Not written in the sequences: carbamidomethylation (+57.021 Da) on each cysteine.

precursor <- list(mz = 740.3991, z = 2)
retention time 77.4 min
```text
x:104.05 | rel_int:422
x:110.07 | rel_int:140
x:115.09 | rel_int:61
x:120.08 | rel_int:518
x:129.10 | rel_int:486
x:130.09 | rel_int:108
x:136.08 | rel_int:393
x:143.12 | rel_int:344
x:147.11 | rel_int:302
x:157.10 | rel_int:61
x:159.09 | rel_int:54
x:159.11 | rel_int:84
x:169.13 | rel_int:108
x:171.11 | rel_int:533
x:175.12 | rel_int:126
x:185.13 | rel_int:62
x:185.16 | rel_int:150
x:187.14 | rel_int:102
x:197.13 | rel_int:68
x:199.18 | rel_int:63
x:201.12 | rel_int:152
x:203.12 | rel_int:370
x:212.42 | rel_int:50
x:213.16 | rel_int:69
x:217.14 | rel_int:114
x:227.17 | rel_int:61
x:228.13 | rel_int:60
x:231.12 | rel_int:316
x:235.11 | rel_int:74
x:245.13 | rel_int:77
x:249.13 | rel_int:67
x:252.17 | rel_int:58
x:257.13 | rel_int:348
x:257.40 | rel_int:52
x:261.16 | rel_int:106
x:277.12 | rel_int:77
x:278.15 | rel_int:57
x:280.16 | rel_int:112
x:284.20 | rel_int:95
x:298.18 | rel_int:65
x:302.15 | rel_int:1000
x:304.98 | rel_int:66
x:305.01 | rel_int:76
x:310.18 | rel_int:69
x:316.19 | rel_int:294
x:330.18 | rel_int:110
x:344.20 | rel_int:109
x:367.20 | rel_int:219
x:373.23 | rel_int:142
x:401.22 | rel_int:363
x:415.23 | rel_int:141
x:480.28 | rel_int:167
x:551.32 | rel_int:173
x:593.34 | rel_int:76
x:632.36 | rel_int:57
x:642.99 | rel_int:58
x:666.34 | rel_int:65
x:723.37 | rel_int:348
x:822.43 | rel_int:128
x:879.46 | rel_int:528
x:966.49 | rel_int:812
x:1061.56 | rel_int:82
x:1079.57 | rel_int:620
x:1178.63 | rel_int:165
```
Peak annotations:
y1 +K 147.11
y2 +Y 310.18
y3 +G 367.20
y4 +L 480.28
y5 +A 551.32
y6 +D 666.34
y7 +G 723.37
y8 +V 822.43
y9 +G 879.46
y10 +S 966.49
y11 +L 1079.57
y12 +V 1178.63
b2 +AV 171.11
b3 +M 302.15
b4 +V 401.22
y1-H2O 129.10
y1-NH3 130.09
y11-H2O 1061.56
a2 143.12
a4 373.23
int. GV 157.10
int. AL 185.13
int. VL-CO 185.16
int. LS 201.12
int. VM-CO 203.12
int. VL 213.16
int. VM 231.12
int. VMV 330.18
int. MVL 344.20
imm M 104.05
imm Y 136.08
Likeliest peptide: AVMVLSGVGDALGYK
Posterior probability: 0.99
Modifications: none
Calculated mass: 1478.7803 Da
Mass error: +2.3 ppm
Bond coverage: 13 of 14
Neutral mass: 1478.784 Da

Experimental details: Protease for the digest: trypsin. The instrument was Q Exactive HF-X, and the fragmentation method was HCD.